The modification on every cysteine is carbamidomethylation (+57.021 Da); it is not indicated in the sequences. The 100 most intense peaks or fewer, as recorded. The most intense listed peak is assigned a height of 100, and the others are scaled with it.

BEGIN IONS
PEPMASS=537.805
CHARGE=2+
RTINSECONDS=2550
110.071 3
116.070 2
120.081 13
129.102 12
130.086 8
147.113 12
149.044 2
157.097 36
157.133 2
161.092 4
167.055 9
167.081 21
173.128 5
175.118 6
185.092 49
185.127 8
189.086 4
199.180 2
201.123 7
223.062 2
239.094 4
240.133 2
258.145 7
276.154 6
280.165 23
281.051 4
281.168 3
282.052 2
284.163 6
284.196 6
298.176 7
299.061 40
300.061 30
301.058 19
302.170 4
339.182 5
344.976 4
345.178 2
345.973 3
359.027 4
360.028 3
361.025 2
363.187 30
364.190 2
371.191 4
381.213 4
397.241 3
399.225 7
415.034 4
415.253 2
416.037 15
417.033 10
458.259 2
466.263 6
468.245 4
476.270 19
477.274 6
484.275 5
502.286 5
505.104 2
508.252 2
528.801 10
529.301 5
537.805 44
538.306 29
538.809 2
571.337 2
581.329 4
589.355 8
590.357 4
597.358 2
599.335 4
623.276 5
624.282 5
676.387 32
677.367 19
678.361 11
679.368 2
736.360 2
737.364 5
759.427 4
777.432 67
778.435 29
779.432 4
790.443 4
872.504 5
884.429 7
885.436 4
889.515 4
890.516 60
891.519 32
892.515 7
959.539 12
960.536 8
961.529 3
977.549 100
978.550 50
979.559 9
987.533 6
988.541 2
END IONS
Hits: {"PSLTSLLSEK": "99%"}
PTMs: none; Formula: C47H83N11O17; Intensity explained: 72%; Cleavages seen: 9 of 9; From protein: CST complex subunit STN1 (STN1, Q9H668); Position in protein: 202-211; Species: Homo sapiens; Neutral mass: 1073.595 Da
Ions assigned: 147.113 y1 +K, 276.154 y2 +E, 363.187 y3 +S, 476.270 y4 +L, 589.355 y5 +L, 676.387 y6 +S, 777.432 y7 +T, 890.516 y8 +L, 977.549 y9 +S, 185.092 b2 +PS, 298.176 b3 +L, 399.225 b4 +T, 599.335 b6 +SL, 129.102 y1-H2O, 130.086 y1-NH3, 258.145 y2-H2O, 345.178 y3-H2O, 458.259 y4-H2O, 759.427 y7-H2O, 872.504 y8-H2O, 959.539 y9-H2O, 167.081 b2-H2O, 280.165 b3-H2O, 381.213 b4-H2O, 468.245 b5-H2O, 581.329 b6-H2O, 157.097 a2, 528.801 precursor-H2O++, 537.805 precursor++, 161.092 internal TS-CO, 173.128 internal SL-CO, 189.086 internal TS, 201.123 internal SL, 302.170 internal SLT, 415.253 internal LTSL, 281.168 b3-H2O isotope, 364.190 y3 isotope, 477.274 y4 isotope, 529.301 precursor-H2O++ isotope, 538.306 precursor++ isotope, 538.809 precursor++ 2nd isotope, 590.357 y5 isotope, 778.435 y7 isotope, 779.432 y7 2nd isotope, 891.519 y8 isotope, 892.515 y8 2nd isotope, 960.536 y9-H2O isotope, 978.550 y9 isotope, 979.559 y9 2nd isotope

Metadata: The sample is from Homo sapiens. Frag. method: HCD.